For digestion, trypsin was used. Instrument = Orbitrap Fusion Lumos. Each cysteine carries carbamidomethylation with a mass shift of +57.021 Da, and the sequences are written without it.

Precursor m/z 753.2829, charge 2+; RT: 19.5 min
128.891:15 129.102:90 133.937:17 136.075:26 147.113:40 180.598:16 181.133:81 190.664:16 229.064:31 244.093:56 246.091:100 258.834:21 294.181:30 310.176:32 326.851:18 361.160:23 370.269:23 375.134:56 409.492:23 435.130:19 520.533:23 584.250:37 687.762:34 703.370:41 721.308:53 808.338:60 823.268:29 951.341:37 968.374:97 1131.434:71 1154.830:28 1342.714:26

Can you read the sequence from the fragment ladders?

Neutral mass 1504.551 Da (precursor m/z 753.2829, 2+).

The y series is read from the C-terminus and starts from water plus a proton (19.018):
y1 147.113: +128.095 = K
y2 310.176: +163.063 = Y
y4 584.250: +274.074 = a gap that may be C(+57.02) + N (this step gives no order)
y5 721.308: +137.058 = H
y6 808.338: +87.030 = S
y7 968.374: +160.036 = C(+57.02)
y8 1131.434: +163.060 = Y
Beyond the last y ion, up to the whole peptide (MH+): 374.12 = a stretch of undetermined residues

b ions, from the N-terminus, starting at a proton (1.007):
b2 246.091: +245.084 = a gap that may be M + N (this step gives no order)
b3 375.134: +129.043 = E

These steps get as far as (245.084 Da)EYCSH(274.074 Da)YK, leaving the gaps open.

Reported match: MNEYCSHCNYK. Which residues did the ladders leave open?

MN accounts for the 245.084 gap (calc. 245.083).
C[+57.0215]N accounts for the 274.074 gap (calc. 274.074).
Peptide mass: 1504.553 Da (calculated).

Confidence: 99%
Assigned peaks: 129.102 = y1-18 | 136.075 = Imm-Y | 147.113 = y1 | 229.064 = b2-17 | 244.093 = int NE | 246.091 = b2 | 310.176 = y2 | 361.160 = y5^2 | 375.134 = b3 | 584.250 = y4 | 687.762 = y10^2 | 721.308 = y5 | 808.338 = y6 | 951.341 = y7-17 | 968.374 = y7 | 1131.434 = y8